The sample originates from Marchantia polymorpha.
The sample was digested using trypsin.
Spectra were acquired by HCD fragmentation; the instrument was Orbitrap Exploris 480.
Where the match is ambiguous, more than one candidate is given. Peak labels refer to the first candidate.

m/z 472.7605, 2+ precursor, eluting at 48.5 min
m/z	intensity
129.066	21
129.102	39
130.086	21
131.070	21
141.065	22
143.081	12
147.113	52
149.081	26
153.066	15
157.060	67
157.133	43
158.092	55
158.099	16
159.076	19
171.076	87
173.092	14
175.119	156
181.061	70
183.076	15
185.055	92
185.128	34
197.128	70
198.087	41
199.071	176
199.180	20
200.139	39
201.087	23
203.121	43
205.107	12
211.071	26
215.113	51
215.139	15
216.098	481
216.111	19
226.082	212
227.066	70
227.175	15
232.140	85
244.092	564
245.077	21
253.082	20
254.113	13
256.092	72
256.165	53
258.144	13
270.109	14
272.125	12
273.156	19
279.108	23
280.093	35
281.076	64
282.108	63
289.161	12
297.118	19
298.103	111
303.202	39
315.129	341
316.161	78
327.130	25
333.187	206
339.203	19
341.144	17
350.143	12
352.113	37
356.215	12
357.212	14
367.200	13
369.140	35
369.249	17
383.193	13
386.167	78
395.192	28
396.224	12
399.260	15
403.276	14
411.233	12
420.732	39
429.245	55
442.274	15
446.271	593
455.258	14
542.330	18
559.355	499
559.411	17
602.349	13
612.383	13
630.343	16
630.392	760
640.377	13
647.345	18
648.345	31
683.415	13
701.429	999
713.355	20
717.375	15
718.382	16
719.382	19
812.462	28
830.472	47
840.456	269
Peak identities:
ion	m/z
y1	175.119
y2	232.140
y3	333.187
y4	446.271
y5	559.355
y6	630.392
y7	701.429
y8	830.472
b2	244.092
b3	315.129
b4	386.167
y1-NH3	158.092
y2-NH3	215.113
y3-NH3	316.161
y4-NH3	429.245
y5-NH3	542.330
y6-H2O	612.383
y7-H2O	683.415
y8-H2O	812.462
b2-H2O	226.082
b2-NH3	227.066
b3-H2O	297.118
b3-NH3	298.103
b4-NH3	369.140
a2	216.098
internal TG-H2O	141.065
internal AA	143.081
internal AI-CO	157.133
internal TG	159.076
internal EA-CO	173.092
internal EA-H2O	183.076
internal AI	185.128
internal LT-H2O	197.128
internal IL-CO	199.180
internal EA	201.087
internal LT	215.139
internal IL	227.175
internal EAA-H2O	254.113
internal AAI	256.165
internal EAA	272.125
internal AAIL	369.249
internal AILT	399.260
ID: NEAAILTGR
Probability: 0.99
Formula: C39H69N13O14
Monoisotopic mass: 943.5087 Da
Mass error: -2.4 ppm
Explained intensity: 75%
Protein match: AAA+ ATPase domain-containing protein (AXG93_2090s1200, A0A176W9Q2)
Protein positions: 452-460
Protein's organism: Marchantia polymorpha
Precursor neutral mass: 943.506 Da
Termini: one end was not made by the enzyme